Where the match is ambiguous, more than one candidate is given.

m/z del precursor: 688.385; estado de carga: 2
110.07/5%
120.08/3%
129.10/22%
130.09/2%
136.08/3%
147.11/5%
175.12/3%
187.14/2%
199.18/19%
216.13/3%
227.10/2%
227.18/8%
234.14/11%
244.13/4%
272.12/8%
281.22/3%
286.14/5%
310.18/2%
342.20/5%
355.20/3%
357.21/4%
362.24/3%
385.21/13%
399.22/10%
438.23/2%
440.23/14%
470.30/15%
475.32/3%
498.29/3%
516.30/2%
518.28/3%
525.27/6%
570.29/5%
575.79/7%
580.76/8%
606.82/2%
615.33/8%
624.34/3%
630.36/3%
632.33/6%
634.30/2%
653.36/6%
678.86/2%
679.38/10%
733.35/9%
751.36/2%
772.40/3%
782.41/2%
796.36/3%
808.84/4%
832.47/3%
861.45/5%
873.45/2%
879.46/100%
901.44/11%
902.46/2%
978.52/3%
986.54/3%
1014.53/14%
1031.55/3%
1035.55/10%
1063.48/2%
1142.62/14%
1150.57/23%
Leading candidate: LLRMEEELKSK
Est. probability: 95%
Chemical formula: C59H106N16O19S
Matched intensity: 29%
Backbone bonds with an ion: 6 of 10
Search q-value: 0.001
Measured neutral mass: 1374.755 Da
Order taken from the database: R3-E6
Peak identities:
147.11: y1 +K
234.14: y2 +S
362.24: y3 +K
475.32: y4 +L
227.18: b2 +LL
772.40: b6
901.44: b7 +E
1014.53: b8 +L
1142.62: b9 +K
615.33: b10 2+ +S
129.10: y1-H2O
130.09: y1-NH3
216.13: y2-H2O
606.82: b10-NH3 2+
199.18: a2
873.45: a7
679.38: precursor-H2O 2+
Apparently also in the isolation window: LLDGVPEKSGAYK/2 at m/z 688.88, with y2 310.18, b3 342.20, b4 399.22, y4 438.23, b5 498.29, y5 525.27, y6 653.36, y7 782.41, y8 879.46, y10 1035.55, y11 1150.57

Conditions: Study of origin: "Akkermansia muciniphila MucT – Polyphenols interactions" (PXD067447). Biological source: Akkermansia muciniphila ATCC BAA-835. The sample: strain: MucT (ATCC BAA-835); material: cells; medium: basal medium; treatment: vehicle control; time: 21 h. Peptides were generated by digestion with trypsin. MS instrument: Orbitrap Exploris 480 | fragmentation: HCD.